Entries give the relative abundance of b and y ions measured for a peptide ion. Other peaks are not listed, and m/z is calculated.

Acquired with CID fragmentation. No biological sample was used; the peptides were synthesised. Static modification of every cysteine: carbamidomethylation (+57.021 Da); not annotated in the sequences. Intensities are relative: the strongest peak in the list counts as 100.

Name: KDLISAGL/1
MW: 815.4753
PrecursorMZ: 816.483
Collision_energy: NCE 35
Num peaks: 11
244.129 11 b2
260.160 1 y3
347.193 4 y4
357.213 13 b3
460.277 5 y5
470.297 43 b4
557.329 24 b5
573.361 10 y6
628.366 100 b6
685.388 51 b7
688.388 3 y7

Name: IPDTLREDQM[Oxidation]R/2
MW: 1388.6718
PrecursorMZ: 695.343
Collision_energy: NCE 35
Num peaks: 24
211.144 1 b2
322.154 1 y2
326.171 1 b3
413.227 1 b7^2+
425.695 1 y6^2+
427.219 2 b4
450.213 48 y3
470.740 1 b8^2+
482.237 1 y7^2+
532.761 96 y8^2+
565.240 6 y4
590.275 57 y9^2+
608.287 1 b10^2+
638.801 8 y10^2+
696.404 1 b6
825.446 9 b7
850.384 1 y6
940.473 100 b8
963.468 1 y7
1064.515 1 y8
1068.532 3 b9
1179.542 1 y9
1215.567 4 b10
1276.595 1 y10

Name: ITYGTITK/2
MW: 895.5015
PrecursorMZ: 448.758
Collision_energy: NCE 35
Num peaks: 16
147.113 1 y1
215.139 32 b2
248.160 1 y2
260.160 1 y5^2+
341.692 3 y6^2+
361.245 2 y3
378.202 1 b3
392.216 7 y7^2+
435.224 1 b4
462.292 1 y4
519.314 10 y5
536.271 5 b5
649.356 1 b6
682.377 100 y6
750.403 1 b7
783.425 20 y7

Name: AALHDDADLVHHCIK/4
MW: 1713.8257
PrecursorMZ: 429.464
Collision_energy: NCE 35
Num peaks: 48
143.081 2 b2
147.113 1 y1
186.434 1 y4^3+
197.116 1 b4^2+
232.120 1 y5^3+
254.629 1 b5^2+
256.166 1 b3
260.197 1 y2
265.143 1 y6^3+
279.147 1 y4^2+
302.837 1 y7^3+
312.143 1 b6^2+
341.180 1 y8^3+
347.661 2 b7^2+
347.676 2 y5^2+
364.859 1 y9^3+
386.856 1 b11^3+
393.224 1 b4
397.211 1 y6^2+
403.201 1 y10^3+
405.175 1 b8^2+
420.228 1 y3
453.753 3 y7^2+
461.717 1 b9^2+
485.886 1 b13^3+
487.230 6 y12^3+
511.251 5 b10^2+
511.266 5 y8^2+
524.924 100 y13^3+
546.785 2 y9^2+
548.603 37 y14^3+
557.286 1 y4
579.781 1 b11^2+
604.298 1 y10^2+
623.278 1 b6
648.310 1 b12^2+
661.812 5 y11^2+
694.315 1 b7
694.345 1 y5
728.325 1 b13^2+
730.341 1 y12^2+
793.414 1 y6
809.342 1 b8
906.498 1 y7
922.427 1 b9
1021.495 1 b10
1021.525 1 y8
1092.562 1 y9

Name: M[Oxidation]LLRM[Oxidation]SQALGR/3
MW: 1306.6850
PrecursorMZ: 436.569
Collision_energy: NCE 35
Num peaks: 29
173.116 2 y3^2+
175.119 7 y1
208.634 6 y4^2+
232.140 11 y2
261.127 15 b2
265.660 3 b4^2+
316.180 6 y6^2+
339.177 11 b5^2+
345.224 31 y3
374.211 17 b3
382.693 37 b6^2+
389.697 4 y7^2+
416.262 70 y4
446.723 18 b7^2+
467.748 35 y8^2+
482.241 25 b8^2+
524.290 100 y9^2+
530.312 30 b4
538.783 5 b9^2+
544.320 26 y5
567.294 2 b10^2+
580.832 23 y10^2+
631.352 8 y6
677.347 3 b5
764.379 3 b6
778.388 2 y7
892.438 2 b7
963.475 1 b8
1047.573 1 y9

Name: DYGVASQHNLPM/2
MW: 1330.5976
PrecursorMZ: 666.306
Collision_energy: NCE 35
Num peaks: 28
247.111 49 y2
279.098 2 b2
336.119 4 b3
360.195 1 y3
370.181 1 y6^2+
435.187 5 b4
449.216 1 y8^2+
474.238 1 y4
486.712 1 b9^2+
498.750 1 y9^2+
506.225 4 b5
527.261 4 y10^2+
543.254 5 b10^2+
591.781 15 b11^2+
593.257 2 b6
608.793 2 y11^2+
611.297 2 y5
721.315 1 b7
739.356 1 y6
826.388 7 y7
858.374 1 b8
897.425 14 y8
972.417 2 b9
996.493 1 y9
1053.515 2 y10
1085.501 100 b10
1182.554 1 b11
1216.578 1 y11

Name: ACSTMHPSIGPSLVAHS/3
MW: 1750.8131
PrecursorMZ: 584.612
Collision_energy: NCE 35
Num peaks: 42
207.111 1 y4^2+
232.075 7 b2
243.109 1 y2
307.169 1 y6^2+
314.146 1 y3
319.107 1 b3
344.631 1 b6^2+
355.695 7 y7^2+
384.206 3 y8^2+
393.157 1 b7^2+
413.214 5 y4
420.155 1 b4
440.748 1 y9^2+
484.264 2 y10^2+
493.215 3 b9^2+
521.726 4 b10^2+
526.298 3 y5
532.790 6 y11^2+
551.195 1 b5
570.252 2 b11^2+
601.320 2 y12^2+
613.330 2 y6
666.840 4 y13^2+
670.310 2 b13^2+
688.254 3 b6
710.383 5 y7
717.364 9 y14^2+
719.844 1 b14^2+
755.363 4 b15^2+
760.880 100 y15^2+
767.405 4 y8
823.893 1 b16^2+
840.895 2 y16^2+
872.339 1 b8
880.489 1 y9
967.521 1 y10
985.423 2 b9
1042.444 2 b10
1064.573 2 y11
1201.632 1 y12
1226.529 1 b12
1332.673 1 y13

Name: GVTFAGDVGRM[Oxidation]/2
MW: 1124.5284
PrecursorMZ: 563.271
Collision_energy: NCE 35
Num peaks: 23
166.053 5 y1
258.145 11 b3
297.139 1 y5^2+
322.154 12 y2
325.650 1 y6^2+
361.169 2 y7^2+
379.176 61 y3
405.213 7 b4
434.703 9 y8^2+
476.250 51 b5
478.244 24 y4
480.749 8 b10^2+
485.227 70 y9^2+
533.272 11 b6
593.271 15 y5
648.299 13 b7
650.293 100 y6
721.330 47 y7
747.367 40 b8
804.389 12 b9
868.398 20 y8
960.490 48 b10
969.446 7 y9

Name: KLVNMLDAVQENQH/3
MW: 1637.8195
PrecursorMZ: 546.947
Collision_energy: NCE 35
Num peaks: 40
156.077 1 y1
171.131 1 b3^2+
228.152 1 b4^2+
242.186 1 b2
264.114 1 y4^2+
284.135 1 y2
293.673 1 b5^2+
328.143 8 y5^2+
341.255 2 b3
350.215 1 b6^2+
377.678 4 y6^2+
398.178 6 y3
413.196 3 y7^2+
443.247 10 b8^2+
455.298 1 b4
470.710 5 y8^2+
492.781 13 b9^2+
527.221 15 y4
527.252 15 y9^2+
556.810 4 b10^2+
586.338 3 b5
592.772 1 y10^2+
621.332 10 b11^2+
655.279 100 y5
678.353 2 b12^2+
699.328 3 y12^2+
699.422 3 b6
742.382 1 b13^2+
754.348 6 y6
755.870 2 y13^2+
814.449 2 b7
825.385 1 y7
885.486 15 b8
940.412 3 y8
984.555 5 b9
1053.496 1 y9
1112.613 1 b10
1184.536 1 y10
1241.656 1 b11
1298.579 1 y11

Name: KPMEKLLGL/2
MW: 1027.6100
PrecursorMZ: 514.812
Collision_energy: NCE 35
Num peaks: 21
189.123 10 y2
226.155 13 b2
272.197 1 y5^2+
302.207 8 y3
307.670 1 b5^2+
357.195 6 b3
364.212 2 b6^2+
402.238 2 y7^2+
415.292 3 y4
420.754 44 b7^2+
449.265 26 b8^2+
450.765 100 y8^2+
486.238 16 b4
543.386 8 y5
614.333 9 b5
672.429 22 y6
727.417 16 b6
803.470 29 y7
840.501 23 b7
897.523 3 b8
900.522 98 y8

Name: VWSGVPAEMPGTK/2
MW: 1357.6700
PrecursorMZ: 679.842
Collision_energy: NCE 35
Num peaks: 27
248.160 1 y2
286.155 6 b2
305.182 1 y3
367.181 1 y7^2+
373.187 2 b3
402.235 7 y4
415.707 1 y8^2+
430.208 4 b4
465.242 1 y9^2+
529.277 46 b5
533.275 3 y5
537.268 1 y11^2+
626.330 1 b6
630.308 2 y12^2+
662.318 4 y6
697.367 1 b7
733.355 1 y7
826.409 2 b8
830.408 100 y8
929.476 2 y9
957.450 6 b9
986.498 5 y10
1054.503 1 b10
1073.530 20 y11
1111.524 1 b11
1212.572 1 b12
1259.609 1 y12

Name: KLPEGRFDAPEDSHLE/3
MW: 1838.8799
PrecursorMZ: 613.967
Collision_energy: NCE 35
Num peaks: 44
242.186 3 b2
243.121 1 y4^2+
261.145 2 y2
263.155 1 b5^2+
339.239 1 b3
341.206 1 b6^2+
365.156 1 y6^2+
398.203 1 y3
413.682 2 y7^2+
414.740 1 b7^2+
449.201 1 y8^2+
468.282 1 b4
472.253 4 b8^2+
485.235 9 y4
506.715 1 y9^2+
507.772 2 b9^2+
525.303 1 b5
556.298 1 b10^2+
580.249 2 y10^2+
600.262 2 y5
620.820 1 b11^2+
658.299 1 y11^2+
678.333 12 b12^2+
681.404 1 b6
686.810 6 y12^2+
721.849 2 b13^2+
729.305 1 y6
751.331 2 y13^2+
790.379 19 b14^2+
799.858 100 y14^2+
826.358 3 y7
828.473 1 b7
846.921 13 b15^2+
856.400 29 y15^2+
897.395 5 y8
943.500 1 b8
1012.422 1 y9
1014.537 1 b9
1111.589 1 b10
1159.490 1 y10
1315.591 1 y11
1355.659 1 b12
1372.613 1 y12
1501.655 1 y13

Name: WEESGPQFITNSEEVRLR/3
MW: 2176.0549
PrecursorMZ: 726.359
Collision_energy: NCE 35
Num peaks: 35
222.656 1 y3^2+
272.190 1 y4^2+
288.203 3 y2
316.129 9 b2
401.233 1 y6^2+
444.304 1 y3
445.172 5 b3
501.770 2 y8^2+
532.204 3 b4
543.373 1 y4
552.294 6 y9^2+
589.225 3 b5
608.836 6 y10^2+
672.415 5 y5
682.370 9 y11^2+
686.278 3 b6
746.399 2 y12^2+
794.926 33 y13^2+
801.458 1 y6
814.337 2 b7
823.436 46 y14^2+
866.952 44 y15^2+
888.490 1 y7
931.474 100 y16^2+
945.437 2 b16^2+
961.405 1 b8
995.995 21 y17^2+
1001.979 2 b17^2+
1002.533 2 y8
1074.489 1 b9
1103.580 1 y9
1175.537 4 b10
1216.664 1 y10
1588.844 1 y13
1733.765 1 b15

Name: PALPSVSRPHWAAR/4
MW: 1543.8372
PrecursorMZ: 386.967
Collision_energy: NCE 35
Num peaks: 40
159.100 7 y3^2+
169.097 11 b2
175.119 4 y1
214.115 1 y5^3+
246.156 5 y2
246.466 5 y6^3+
252.140 8 y4^2+
282.181 8 b3
298.500 3 y7^3+
317.193 16 y3
320.669 5 y5^2+
327.511 4 y8^3+
348.198 11 b10^3+
360.533 6 y9^3+
369.196 18 y6^2+
379.234 12 b4
389.544 1 y10^3+
404.737 1 b8^2+
410.224 10 b11^3+
421.895 100 y11^3+
433.903 5 b12^3+
447.246 2 y7^2+
459.590 32 y12^3+
466.266 11 b5
483.269 7 y13^3+
490.762 32 y8^2+
503.272 10 y4
521.793 18 b10^2+
540.297 13 y9^2+
565.334 1 b6
583.812 6 y10^2+
614.833 1 b11^2+
632.339 22 y11^2+
640.331 1 y5
650.352 1 b12^2+
652.366 1 b7
685.870 1 b13^2+
724.399 1 y13^2+
737.384 1 y6
808.468 1 b8